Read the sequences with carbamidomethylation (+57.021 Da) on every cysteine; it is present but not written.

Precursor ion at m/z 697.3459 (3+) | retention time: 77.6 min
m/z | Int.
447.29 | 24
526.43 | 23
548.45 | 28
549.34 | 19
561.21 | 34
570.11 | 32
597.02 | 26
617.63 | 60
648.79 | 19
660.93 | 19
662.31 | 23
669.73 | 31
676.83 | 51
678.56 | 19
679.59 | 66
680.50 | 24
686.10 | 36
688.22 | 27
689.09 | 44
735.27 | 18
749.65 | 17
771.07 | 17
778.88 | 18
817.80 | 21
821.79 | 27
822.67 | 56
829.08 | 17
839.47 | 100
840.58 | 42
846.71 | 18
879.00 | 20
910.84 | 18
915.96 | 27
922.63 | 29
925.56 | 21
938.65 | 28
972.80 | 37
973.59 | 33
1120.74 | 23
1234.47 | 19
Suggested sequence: FGIVDADGYLSLYQTNWK
Confidence: 90%
Monoisotopic mass: 2089.0157 Da; Precursor error: +0.1 ppm; Share of listed intensity explained: 42%; Bond coverage: 7 of 17; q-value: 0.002; Organism: Mus musculus
Peaks accounted for: [(447.29, "y3"), (526.43, "b10^2"), (548.45, "y4"), (561.21, "b11-H2O^2"), (570.11, "b11^2"), (617.63, "b12-H2O^2"), (771.07, "y13-H2O^2"), (822.67, "b15^2"), (839.47, "y6"), (840.58, "y6 13C"), (938.65, "b9"), (972.80, "b17^2"), (1120.74, "b11-H2O")]

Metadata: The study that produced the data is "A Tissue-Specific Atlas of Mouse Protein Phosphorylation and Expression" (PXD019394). Origin (species): Mus musculus. Recorded for this sample: run type: fraction series; material: brain; extract: whole proteome, in-gel tryptic digest; fraction: 2. The digesting enzyme was trypsin. For these measurements the instrument was LTQ Orbitrap and fragmentation was done by CID. Low-resolution MS/MS; allow 0.5 m/z on fragment masses.